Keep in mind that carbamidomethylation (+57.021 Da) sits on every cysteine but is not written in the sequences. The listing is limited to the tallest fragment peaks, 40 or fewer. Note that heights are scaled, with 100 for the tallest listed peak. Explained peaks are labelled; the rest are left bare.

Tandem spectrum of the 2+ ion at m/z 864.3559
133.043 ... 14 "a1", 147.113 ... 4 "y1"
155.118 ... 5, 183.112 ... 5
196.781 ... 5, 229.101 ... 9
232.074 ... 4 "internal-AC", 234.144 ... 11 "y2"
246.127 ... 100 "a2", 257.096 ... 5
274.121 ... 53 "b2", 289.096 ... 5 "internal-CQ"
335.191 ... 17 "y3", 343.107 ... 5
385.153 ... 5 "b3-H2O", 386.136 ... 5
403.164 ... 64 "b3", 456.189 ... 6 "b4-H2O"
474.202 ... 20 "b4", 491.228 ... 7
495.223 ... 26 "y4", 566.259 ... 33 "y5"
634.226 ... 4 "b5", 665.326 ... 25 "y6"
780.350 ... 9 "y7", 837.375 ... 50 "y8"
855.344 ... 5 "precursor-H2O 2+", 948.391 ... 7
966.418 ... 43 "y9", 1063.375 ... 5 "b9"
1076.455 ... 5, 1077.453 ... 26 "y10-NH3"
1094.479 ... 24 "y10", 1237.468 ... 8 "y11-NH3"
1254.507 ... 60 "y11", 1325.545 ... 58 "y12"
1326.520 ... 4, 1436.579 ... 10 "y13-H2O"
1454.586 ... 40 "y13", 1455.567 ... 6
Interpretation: CLEACQEGDVACTSK [0.99]
Molecular formula: C66H110N20O28S3
Calculated mass: 1726.6961 Da
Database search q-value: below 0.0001
Protein match: Uncharacterized protein (SMACR_04854, A0A8S9A155)
Residues: 39-53
Species: Sordaria macrospora
Stretches of unproven order: C1-L2

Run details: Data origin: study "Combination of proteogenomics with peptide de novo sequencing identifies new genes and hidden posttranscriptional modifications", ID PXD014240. Derived from Sordaria macrospora. Sample details: strain: R19027 (wild type); genotype: wild type; genome: PRJNA391581; material: mycelium; time: 7 days; medium: BMM liquid medium; method: trypsin digestion, pH 8. The digestion used trypsin.